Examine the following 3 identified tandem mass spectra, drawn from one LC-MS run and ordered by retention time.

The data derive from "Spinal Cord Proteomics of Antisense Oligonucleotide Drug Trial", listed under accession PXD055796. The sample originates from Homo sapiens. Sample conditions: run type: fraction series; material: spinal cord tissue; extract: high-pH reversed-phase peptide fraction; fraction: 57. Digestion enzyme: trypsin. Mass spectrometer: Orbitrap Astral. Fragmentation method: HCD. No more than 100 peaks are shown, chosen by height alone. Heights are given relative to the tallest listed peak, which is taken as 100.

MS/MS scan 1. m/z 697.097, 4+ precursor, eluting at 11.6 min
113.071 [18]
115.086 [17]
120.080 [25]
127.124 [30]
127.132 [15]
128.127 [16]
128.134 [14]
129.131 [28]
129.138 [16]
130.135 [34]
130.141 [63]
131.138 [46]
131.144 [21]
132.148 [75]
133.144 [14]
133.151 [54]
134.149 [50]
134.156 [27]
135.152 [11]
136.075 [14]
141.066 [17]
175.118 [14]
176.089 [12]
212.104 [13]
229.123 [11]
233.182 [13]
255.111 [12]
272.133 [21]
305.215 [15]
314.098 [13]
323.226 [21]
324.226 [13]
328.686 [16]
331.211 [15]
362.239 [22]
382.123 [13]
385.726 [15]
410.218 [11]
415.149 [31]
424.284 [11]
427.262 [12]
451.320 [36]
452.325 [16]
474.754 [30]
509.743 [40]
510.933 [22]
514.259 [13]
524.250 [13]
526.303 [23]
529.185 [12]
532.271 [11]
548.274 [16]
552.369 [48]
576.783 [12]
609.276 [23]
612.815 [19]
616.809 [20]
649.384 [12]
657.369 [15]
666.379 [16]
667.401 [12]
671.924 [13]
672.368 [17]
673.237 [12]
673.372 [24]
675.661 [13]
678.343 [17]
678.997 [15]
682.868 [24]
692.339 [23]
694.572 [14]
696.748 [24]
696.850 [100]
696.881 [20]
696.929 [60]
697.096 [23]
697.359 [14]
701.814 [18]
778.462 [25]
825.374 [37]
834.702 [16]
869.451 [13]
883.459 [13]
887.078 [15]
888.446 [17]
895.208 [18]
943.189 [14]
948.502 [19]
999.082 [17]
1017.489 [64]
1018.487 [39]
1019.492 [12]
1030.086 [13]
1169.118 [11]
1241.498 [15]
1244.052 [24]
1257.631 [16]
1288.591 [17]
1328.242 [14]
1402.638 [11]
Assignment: [TMTpro]-GYFSEEMN[Deamidated]RVLADPSDDTK[TMTpro] at M+2
How sure: 0.85
Not ruled out: none
Chemical formula: C108[13C]14H189N25[15N]4O42S
Protein match: Plectin (PLEC, Q15149)
Protein positions: 3629-3647
Species: Homo sapiens
Peak annotations: 120.080 is imm(F), 127.124 is tag reporter, 127.132 is tag reporter, 128.127 is tag reporter, 128.134 is tag reporter, 129.131 is tag reporter, 129.138 is tag reporter, 130.135 is tag reporter, 130.141 is tag reporter, 131.138 is tag reporter, 131.144 is tag reporter, 132.148 is tag reporter, 133.144 is tag reporter, 133.151 is tag reporter, 134.149 is tag reporter, 134.156 is tag reporter, 135.152 is tag reporter, 136.075 is imm(Y), 305.215 is intact tag, 362.239 is b1+, 415.149 is int. DPSD, 451.320 is y1+, 452.325 is y1+ iso1, 474.754 is y6-H2O++, 532.271 is y7-H2O++, 552.369 is y2+, 576.783 is y8++, 649.384 is y3-H2O+, 667.401 is y3+, 672.368 is b3+, 673.372 is b3+ iso1, 675.661 is y15+++, 682.868 is y10++, 692.339 is parent-NH3++++, 701.814 is b9-NH3++, 869.451 is y5+, 888.446 is b5+, 948.502 is y6-H2O+, 1017.489 is b6+, 1018.487 is b6+ iso1, 1019.492 is b6+ iso2, 1402.638 is b9-NH3+

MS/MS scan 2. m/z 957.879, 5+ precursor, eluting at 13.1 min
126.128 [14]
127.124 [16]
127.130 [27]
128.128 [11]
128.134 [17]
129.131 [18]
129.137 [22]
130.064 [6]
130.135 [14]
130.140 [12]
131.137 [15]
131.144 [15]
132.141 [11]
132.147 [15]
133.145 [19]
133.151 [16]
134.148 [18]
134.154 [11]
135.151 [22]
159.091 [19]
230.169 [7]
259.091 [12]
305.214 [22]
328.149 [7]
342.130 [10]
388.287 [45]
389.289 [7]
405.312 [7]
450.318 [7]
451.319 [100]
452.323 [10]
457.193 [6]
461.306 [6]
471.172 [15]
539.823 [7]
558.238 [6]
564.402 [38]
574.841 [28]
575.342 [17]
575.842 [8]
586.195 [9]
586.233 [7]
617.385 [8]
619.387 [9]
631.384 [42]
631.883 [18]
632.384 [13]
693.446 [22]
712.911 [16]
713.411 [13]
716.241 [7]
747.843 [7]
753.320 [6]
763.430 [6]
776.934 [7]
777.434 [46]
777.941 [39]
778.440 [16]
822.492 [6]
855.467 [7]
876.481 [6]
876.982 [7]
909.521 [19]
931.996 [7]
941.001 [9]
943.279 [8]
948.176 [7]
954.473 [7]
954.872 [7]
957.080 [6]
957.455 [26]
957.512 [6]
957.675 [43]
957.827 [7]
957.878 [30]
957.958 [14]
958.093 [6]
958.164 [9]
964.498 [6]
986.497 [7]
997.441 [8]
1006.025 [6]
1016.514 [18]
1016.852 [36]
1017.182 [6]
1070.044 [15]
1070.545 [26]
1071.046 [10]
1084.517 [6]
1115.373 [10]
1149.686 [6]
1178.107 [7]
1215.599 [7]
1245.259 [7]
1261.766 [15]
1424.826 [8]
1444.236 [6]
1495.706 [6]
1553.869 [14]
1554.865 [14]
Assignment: [TMTpro]-RFEIINAIYEPTEEEC[Carbamidomethyl]EWK[TMTpro]PDEEDEISEELK[TMTpro] at M+3
How sure: 0.99
Not ruled out: none
Chemical formula: C193[13C]21H328N42[15N]6O72S
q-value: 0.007
Protein match: Nucleosome assembly protein 1-like 1 (NAP1L1, P55209)
Protein positions: 117-147
Species: Homo sapiens
Peak annotations: 126.128 is tag reporter, 127.124 is tag reporter, 127.130 is tag reporter, 128.128 is tag reporter, 128.134 is tag reporter, 129.131 is tag reporter, 129.137 is tag reporter, 130.135 is tag reporter, 130.140 is tag reporter, 131.137 is tag reporter, 131.144 is tag reporter, 132.141 is tag reporter, 132.147 is tag reporter, 133.145 is tag reporter, 133.151 is tag reporter, 134.148 is tag reporter, 134.154 is tag reporter, 135.151 is tag reporter, 159.091 is imm(W), 259.091 is int. EE, 305.214 is intact tag, 328.149 is int. EPT, 342.130 is int. PDE, 451.319 is y1+, 452.323 is y1+ iso1, 457.193 is int. EPTE, 461.306 is b1+, 471.172 is int. PDEE, 564.402 is y2+, 574.841 is b7++, 575.342 is b7++ iso1, 575.842 is b7++ iso2, 586.195 is int. PDEED, 586.233 is int. PTEEE, 619.387 is int. WK[TMTpro], 631.384 is b8++, 631.883 is b8++ iso1, 632.384 is b8++ iso2, 693.446 is y3+, 712.911 is b9++, 713.411 is b9++ iso1, 777.434 is b10++, 777.941 is b10++ iso1, 778.440 is b10++ iso2, 822.492 is y4+, 876.481 is b12++, 876.982 is b12++ iso1, 909.521 is y5+, 931.996 is b13-H2O++, 941.001 is b13++, 1070.044 is b15++, 1070.545 is b15++ iso1, 1071.046 is b15++ iso2, 1178.107 is y14++, 1261.766 is b8+, 1424.826 is b9+, 1553.869 is b10+, 1554.865 is b10+ iso1

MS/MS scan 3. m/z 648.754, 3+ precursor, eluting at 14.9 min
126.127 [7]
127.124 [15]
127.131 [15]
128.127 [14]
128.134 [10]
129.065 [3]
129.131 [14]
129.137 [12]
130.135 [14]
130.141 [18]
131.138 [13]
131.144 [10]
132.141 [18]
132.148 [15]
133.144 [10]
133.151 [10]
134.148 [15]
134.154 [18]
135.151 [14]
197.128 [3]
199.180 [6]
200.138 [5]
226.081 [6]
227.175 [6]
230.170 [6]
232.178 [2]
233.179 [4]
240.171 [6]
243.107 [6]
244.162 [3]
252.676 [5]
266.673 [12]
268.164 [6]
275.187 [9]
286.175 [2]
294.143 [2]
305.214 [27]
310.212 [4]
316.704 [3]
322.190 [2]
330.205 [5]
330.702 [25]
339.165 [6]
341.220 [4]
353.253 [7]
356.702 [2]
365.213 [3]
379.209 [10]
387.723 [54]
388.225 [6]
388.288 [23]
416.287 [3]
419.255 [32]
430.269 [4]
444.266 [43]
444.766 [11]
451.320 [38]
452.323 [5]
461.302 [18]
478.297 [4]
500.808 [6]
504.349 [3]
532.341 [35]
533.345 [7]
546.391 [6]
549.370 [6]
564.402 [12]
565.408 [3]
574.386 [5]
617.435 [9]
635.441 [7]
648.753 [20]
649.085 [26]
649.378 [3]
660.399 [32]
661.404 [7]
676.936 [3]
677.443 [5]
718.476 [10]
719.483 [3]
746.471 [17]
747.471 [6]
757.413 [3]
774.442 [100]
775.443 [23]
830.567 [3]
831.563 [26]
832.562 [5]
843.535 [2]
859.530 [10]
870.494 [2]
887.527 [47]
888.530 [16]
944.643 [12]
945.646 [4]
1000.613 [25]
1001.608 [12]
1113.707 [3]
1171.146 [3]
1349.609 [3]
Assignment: [TMTpro]-NLQNLLILT[Dehydrated]AIK[TMTpro]
How sure: 0.90
Not ruled out: none
Chemical formula: C78[13C]14H160N18[15N]4O22
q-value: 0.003
Peak annotations: 126.127 is tag reporter, 127.124 is tag reporter, 127.131 is tag reporter, 128.127 is tag reporter, 128.134 is tag reporter, 129.131 is tag reporter, 129.137 is tag reporter, 130.135 is tag reporter, 130.141 is tag reporter, 131.138 is tag reporter, 131.144 is tag reporter, 132.141 is tag reporter, 132.148 is tag reporter, 133.144 is tag reporter, 133.151 is tag reporter, 134.148 is tag reporter, 134.154 is tag reporter, 135.151 is tag reporter, 197.128 is int. LT[Dehydrated], 199.180 is int. LL-CO, 227.175 is int. LL, 243.107 is int. QN, 268.164 is int. LT[Dehydrated]A, 305.214 is intact tag, 310.212 is int. ILT[Dehydrated], 341.220 is int. NLL, 416.287 is y5++, 419.255 is b1+, 451.320 is y1+, 452.323 is y1+ iso1, 504.349 is a2+, 532.341 is b2+, 533.345 is b2+ iso1, 546.391 is y2-H2O+, 564.402 is y2+, 565.408 is y2+ iso1, 635.441 is y3+, 648.753 is parent+++, 649.085 is parent+++ iso1, 660.399 is b3+, 661.404 is b3+ iso1, 718.476 is y4+, 719.483 is y4+ iso1, 757.413 is b4-NH3+, 774.442 is b4+, 775.443 is b4+ iso1, 831.563 is y5+, 832.562 is y5+ iso1, 859.530 is a5+, 870.494 is b5-NH3+, 887.527 is b5+, 888.530 is b5+ iso1, 944.643 is y6+, 945.646 is y6+ iso1, 1000.613 is b6+, 1001.608 is b6+ iso1, 1113.707 is b7+